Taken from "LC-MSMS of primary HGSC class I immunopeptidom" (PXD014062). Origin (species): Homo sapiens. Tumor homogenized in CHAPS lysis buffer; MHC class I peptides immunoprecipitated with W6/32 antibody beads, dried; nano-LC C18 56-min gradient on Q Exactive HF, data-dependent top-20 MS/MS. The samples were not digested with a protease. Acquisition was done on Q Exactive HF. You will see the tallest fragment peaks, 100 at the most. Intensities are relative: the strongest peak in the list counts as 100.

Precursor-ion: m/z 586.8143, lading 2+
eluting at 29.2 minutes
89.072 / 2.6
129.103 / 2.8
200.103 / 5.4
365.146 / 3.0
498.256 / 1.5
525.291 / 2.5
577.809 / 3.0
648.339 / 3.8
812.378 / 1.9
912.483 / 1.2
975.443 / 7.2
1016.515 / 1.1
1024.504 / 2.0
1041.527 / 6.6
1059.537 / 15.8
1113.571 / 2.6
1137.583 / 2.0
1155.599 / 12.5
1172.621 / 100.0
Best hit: RPRDKQMEL - good
PTMs: none
Calculated mass: 1171.6132 Da
Precursor error: +0.7 ppm
Measured neutral mass: 1171.614 Da
Order taken from the database: P2-D4, K5-M7
Marked peaks:
648.339,y_5
1016.515,y_8
525.291,b_4
912.483,b_7
1041.527,b_8
1024.504,b_8-NH3
577.809,p-H2O(2+)
1172.621,p